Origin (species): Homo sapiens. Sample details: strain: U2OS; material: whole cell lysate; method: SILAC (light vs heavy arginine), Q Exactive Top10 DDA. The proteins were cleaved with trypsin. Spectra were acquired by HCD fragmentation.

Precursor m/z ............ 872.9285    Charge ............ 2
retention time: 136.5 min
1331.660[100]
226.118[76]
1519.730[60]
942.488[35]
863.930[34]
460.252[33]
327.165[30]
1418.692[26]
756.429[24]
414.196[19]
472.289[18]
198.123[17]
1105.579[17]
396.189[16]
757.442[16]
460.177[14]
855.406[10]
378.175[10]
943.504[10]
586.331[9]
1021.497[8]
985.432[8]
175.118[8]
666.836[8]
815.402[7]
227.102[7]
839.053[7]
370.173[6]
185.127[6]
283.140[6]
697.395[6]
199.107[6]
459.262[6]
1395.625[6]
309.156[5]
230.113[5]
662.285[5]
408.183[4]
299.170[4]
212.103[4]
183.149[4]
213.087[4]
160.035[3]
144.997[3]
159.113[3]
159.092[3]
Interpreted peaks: 1331.660: y12; 226.118: b2; 1519.730: y14; 942.488: y9; 863.930: precursor-H2O^2; 327.165: b3; 1418.692: y13; 756.429: y7; 414.196: b4; 472.289: y4; 198.123: a2; 1105.579: y10; 396.189: b4-H2O; 586.331: y5; 175.118: y1; 815.402: y15-H2O^2; 227.102: int(PE); 199.107: int(PE-CO); 309.156: b3-H2O; 230.113: int(QT); 299.170: a3; 212.103: int(NP)
ID: PQTSPEYGQ(deam)GINPISR, 0.99
PTMs: deamidation on Q9
Chemical formula: C75H117N21O27
Intensity explained: 74%
Cleavages seen: 9 of 15
Protein match: Double-stranded RNA-binding protein Staufen homolog 1 (STAU1, O95793)
Taxon: Homo sapiens
Precursor neutral mass: 1743.842 Da
Residues the ladder does not order: P1-Q2, P5-E6, G8-Q9, G10-I11, P13-S15